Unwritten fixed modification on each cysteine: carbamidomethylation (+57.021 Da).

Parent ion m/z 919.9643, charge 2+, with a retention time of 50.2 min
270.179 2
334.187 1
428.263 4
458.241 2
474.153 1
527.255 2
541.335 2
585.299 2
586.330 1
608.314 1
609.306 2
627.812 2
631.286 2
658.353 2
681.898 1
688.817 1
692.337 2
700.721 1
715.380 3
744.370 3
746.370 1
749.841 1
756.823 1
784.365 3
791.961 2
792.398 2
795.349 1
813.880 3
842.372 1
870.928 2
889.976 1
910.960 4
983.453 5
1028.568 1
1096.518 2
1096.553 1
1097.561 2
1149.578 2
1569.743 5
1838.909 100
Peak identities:
* 784.37 = y6
* 983.45 = y9 +GAA
* 1096.55 = y10 +I
* 627.81 = y12++ +SA
* 692.34 = y13++ +E
* 1569.74 = y14 +W
* 813.88 = y15++ +G
* 270.18 = b3 +VLG
* 585.30 = b5 +WE
* 1149.58 = y11-H2O
* 910.96 = precursor-H2O++
* 1838.91 = precursor
Call: VLGWESAIGAAHTQQDR
Confidence in the match: 90%
Other contenders: none
PTMs: none
Calculated mass: 1837.9071 Da
Error: +3.8 ppm
Explained intensity: 73%
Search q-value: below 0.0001
Observed mass: 1837.914 Da
Stretches of unproven order: V1-L2, S6-A7, G9-A11, H12-R17

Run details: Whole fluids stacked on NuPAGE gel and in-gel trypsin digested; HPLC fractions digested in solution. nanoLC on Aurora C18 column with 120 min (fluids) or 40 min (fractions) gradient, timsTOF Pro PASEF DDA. Protein digestion was performed with trypsin. Source instrument: timsTOF Pro.